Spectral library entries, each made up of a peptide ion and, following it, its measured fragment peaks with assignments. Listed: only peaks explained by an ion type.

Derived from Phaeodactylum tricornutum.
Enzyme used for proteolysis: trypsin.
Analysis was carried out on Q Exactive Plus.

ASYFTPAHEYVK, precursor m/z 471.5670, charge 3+
136.0755(100) <immonium Y> | 120.0807(38) <immonium F> | 223.1071(30) <internal-SY-CO> | 422.2203(29) <y7²⁺> | 843.4329(28) <y7>
283.1433(27) <internal-YF-CO> | 131.0813(24) <a2> | 147.1125(18) <y1> | 129.1020(16) <y1-H2O> | 221.1279(16) <internal-FT-CO>
110.0714(15) <immonium H> | 159.0761(14) <b2> | 130.0861(13) <y1-NH3> | 675.3442(11) <y5> | 598.2604(11) <internal-PAHEY>
697.3281(10) <internal-PAHEYV> | 311.1381(10) <internal-YF> | 435.1975(9) <internal-PAHE> | 746.3804(9) <y6> | 249.1223(8) <internal-FT>
251.1020(8) <internal-SY> | 171.1123(8) <internal-TP-CO> | 538.2853(7) <y4> | 944.4791(6) <y8> | 409.2432(5) <y3>
141.1019(5) <internal-PA-CO> | 306.1554(4) <internal-PAH> | 338.1760(4) <y5²⁺> | 169.0967(4) <internal-PA> | 246.1806(4) <y2>
267.1080(3) <internal-HE> | 537.2720(3) <y9-H2O²⁺> | 199.1072(3) <internal-TP> | 304.1282(3) <b3-H2O> | 102.0552(3) <immonium E>
430.1712(3) <internal-HEY> | 407.2025(3) <internal-TPAH> | 373.6946(3) <y6²⁺> | 1091.5483(2) <y9>
Match probability: 0.99